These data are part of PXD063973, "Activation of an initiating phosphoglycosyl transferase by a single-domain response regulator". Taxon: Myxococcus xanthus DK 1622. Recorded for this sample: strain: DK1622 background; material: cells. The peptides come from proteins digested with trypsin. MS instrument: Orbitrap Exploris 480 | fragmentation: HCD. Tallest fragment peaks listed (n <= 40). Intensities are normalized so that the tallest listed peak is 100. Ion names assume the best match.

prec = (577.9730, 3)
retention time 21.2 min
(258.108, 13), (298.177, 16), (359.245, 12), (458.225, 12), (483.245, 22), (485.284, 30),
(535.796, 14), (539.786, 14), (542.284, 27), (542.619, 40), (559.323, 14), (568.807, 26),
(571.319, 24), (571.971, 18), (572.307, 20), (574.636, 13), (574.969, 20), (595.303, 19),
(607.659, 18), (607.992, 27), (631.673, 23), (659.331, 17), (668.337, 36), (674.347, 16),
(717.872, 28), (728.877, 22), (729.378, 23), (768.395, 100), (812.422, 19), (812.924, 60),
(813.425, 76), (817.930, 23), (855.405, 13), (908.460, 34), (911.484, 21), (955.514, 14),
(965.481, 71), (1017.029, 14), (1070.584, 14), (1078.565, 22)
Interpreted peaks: [(359.25, "y3"), (559.32, "y5"), (674.35, "y6"), (908.46, "y8"), (965.48, "y9"), (483.25, "y9 2+"), (1078.57, "y10"), (539.79, "y10 2+"), (668.34, "y12 2+"), (717.87, "y13 2+"), (768.40, "y14 2+"), (817.93, "y15 2+"), (298.18, "b3"), (595.30, "y11-NH3 2+"), (659.33, "y12-H2O 2+"), (571.97, "parent-H2O 3+"), (258.11, "int. EQ"), (458.23, "int. TVEQ"), (572.31, "parent-H2O 3+ isotope")]
First choice: PVTVEQLGPHDAEALR, probability 99%
Formula: C75H122N22O25; Monoisotopic mass: 1730.8951 Da; Mass error: +1.2 ppm; Explained intensity: 48%; Bond coverage: 10 of 15; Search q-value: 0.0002; From protein: N-acetyltransferase domain-containing protein (MXAN_1267, Q1DCU9); Residues: 24-39; Specificity: one end was not made by the enzyme; Stretches of unproven order: E5-Q6, P9-H10, A12-E13, A14-R16